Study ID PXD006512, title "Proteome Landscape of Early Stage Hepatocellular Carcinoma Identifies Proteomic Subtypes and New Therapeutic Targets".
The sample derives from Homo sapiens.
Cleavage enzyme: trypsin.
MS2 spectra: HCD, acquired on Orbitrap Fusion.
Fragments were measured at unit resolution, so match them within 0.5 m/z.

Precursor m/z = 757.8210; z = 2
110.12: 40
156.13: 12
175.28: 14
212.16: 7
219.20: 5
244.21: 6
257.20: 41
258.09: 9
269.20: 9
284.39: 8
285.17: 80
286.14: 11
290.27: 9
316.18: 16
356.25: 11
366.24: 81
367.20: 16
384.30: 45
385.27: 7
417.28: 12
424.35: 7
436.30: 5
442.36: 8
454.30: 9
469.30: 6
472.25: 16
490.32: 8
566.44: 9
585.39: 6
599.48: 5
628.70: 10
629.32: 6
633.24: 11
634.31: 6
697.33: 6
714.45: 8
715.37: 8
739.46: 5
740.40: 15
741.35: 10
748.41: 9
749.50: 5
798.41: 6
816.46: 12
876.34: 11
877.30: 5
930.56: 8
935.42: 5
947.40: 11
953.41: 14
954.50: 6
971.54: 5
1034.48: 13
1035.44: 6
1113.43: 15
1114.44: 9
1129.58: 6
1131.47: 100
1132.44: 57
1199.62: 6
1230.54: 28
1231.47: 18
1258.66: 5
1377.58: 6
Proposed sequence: HFVPSAGADSETHC(cam)
Confidence: almost certain
Alternatives: none
Elemental formula: C63H91N19O23S
Calculated monoisotopic mass: 1513.6256 Da
Precursor mass error: +1.2 ppm
Share of listed intensity explained: 65%
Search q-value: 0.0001
Source protein: Solute carrier organic anion transporter family member 1B1 (SLCO1B1, Q9Y6L6)
Residues: 678-691
Protein's organism: Homo sapiens
Measured neutral mass: 1513.627 Da
Order taken from the database: G7-A8, S10-E11, H13-C14
Marked peaks:
316.18  y2
417.28  y3
633.24  y5
748.41  y6
876.34  y8
947.40  y9
1034.48  y10
1131.47  y11
566.44  y11++
1230.54  y12
1377.58  y13
285.17  b2
384.30  b3
1199.62  b12
1113.43  y11-H2O
366.24  b3-H2O
257.20  a2
356.25  a3
739.46  a8
367.20  b3-H2O iso1
385.27  b3 iso1
634.31  y5 iso1
877.30  y8 iso1
1035.44  y10 iso1
1114.44  y11-H2O iso1
1132.44  y11 iso1
1231.47  y12 iso1